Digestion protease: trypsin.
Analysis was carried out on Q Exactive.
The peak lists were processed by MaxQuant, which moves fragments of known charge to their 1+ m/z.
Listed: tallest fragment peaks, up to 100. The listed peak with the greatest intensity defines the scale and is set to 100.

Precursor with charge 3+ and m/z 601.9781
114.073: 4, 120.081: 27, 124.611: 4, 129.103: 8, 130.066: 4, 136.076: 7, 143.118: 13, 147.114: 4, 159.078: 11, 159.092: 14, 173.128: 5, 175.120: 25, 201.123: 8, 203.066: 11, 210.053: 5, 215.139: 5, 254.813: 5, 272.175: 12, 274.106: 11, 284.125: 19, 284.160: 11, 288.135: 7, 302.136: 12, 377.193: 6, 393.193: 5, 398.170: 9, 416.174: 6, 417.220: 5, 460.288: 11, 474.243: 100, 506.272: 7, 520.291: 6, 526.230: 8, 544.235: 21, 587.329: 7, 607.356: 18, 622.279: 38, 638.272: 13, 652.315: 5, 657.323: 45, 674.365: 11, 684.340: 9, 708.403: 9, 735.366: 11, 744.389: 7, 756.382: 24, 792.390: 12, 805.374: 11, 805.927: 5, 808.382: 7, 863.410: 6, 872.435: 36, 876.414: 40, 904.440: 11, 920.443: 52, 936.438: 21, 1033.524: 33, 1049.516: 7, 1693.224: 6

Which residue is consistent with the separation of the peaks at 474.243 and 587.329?
The step is 113.086; leucine or isoleucine (L/I) has residue mass 113.084 and matches it.

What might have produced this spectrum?
1. DSVLTWLLSDSIGGNAR (high)

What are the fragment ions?
imm. W	159.09
y1	175.12
b2	203.07
b3-H2O	284.13
b3	302.14
y4	417.22
y5	474.24
y6	587.33
y7-NH3	657.32
y7	674.37
b6-H2O	684.34
y9	876.41